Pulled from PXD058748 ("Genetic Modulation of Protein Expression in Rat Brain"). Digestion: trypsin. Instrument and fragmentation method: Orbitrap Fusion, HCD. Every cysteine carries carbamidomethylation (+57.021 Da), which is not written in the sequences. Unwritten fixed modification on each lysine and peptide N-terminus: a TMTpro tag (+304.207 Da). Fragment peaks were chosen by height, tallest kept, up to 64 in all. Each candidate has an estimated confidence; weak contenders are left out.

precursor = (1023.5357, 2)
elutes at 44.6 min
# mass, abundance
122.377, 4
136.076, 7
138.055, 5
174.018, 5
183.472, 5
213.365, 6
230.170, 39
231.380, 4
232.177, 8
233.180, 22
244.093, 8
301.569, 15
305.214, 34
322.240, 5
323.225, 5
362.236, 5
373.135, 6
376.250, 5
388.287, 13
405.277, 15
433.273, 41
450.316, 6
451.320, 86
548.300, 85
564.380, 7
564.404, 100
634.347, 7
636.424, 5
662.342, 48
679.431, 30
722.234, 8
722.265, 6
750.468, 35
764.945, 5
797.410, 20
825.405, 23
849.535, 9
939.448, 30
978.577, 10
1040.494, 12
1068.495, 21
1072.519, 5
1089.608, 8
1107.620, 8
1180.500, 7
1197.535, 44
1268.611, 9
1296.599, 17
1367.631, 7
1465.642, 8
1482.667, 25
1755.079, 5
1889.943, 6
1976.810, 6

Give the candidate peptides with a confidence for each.
  QDNYNEEVADLK [very strong]

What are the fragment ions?
451.320 → y_1
564.404 → y_2
679.431 → y_3
750.468 → y_4
849.535 → y_5
978.577 → y_6
1107.620 → y_7
433.273 → b_1
548.300 → b_2
662.342 → b_3
825.405 → b_4
939.448 → b_5
1068.495 → b_6
1197.535 → b_7
1296.599 → b_8
1367.631 → b_9
1482.667 → b_10
1089.608 → y_7-H2O
1180.500 → b_7-NH3
1465.642 → b_10-NH3
405.277 → a_1
634.347 → a_3
797.410 → a_4
1040.494 → a_6
1268.611 → a_8
244.093 → internal NE
373.135 → internal NEE
136.076 → Imm-Y
305.214 → cleaved tag

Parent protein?
Activating signal cointegrator 1 complex subunit 3 (Ascc3, F1LPQ2), residues 19 to 30 (not unique: other genes encoding it, 2).

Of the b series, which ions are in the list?
b1, b2, b3, b4, b5, b6, b7, b8, b9 and b10.

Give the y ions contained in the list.
y1, y2, y3, y4, y5, y6 and y7.